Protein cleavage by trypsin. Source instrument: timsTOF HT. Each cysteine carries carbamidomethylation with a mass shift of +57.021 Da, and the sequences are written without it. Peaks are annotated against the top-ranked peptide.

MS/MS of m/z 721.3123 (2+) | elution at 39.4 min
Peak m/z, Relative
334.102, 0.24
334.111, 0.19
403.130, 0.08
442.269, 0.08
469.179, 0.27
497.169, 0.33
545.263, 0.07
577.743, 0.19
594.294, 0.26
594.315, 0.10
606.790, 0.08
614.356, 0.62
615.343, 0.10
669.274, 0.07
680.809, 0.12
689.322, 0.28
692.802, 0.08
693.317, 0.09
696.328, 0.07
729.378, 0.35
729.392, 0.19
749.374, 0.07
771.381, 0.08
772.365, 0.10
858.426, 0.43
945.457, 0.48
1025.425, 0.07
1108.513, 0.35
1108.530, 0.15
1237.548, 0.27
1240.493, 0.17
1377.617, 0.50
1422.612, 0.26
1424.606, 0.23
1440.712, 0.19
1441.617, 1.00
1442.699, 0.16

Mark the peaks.
parent = 1441.617, y5 = 614.356, y8 = 945.457, y7 = 858.426, y9 = 1108.513, y6 = 729.378, b4 = 497.169, y10 = 1237.548, a4 = 469.179, b3 = 334.111, y11^2 = 692.802

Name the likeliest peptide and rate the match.
GM[+15.9949]EYSEDPEQIK, 0.99

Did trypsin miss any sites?
There are none.

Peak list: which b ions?
b3 and b4.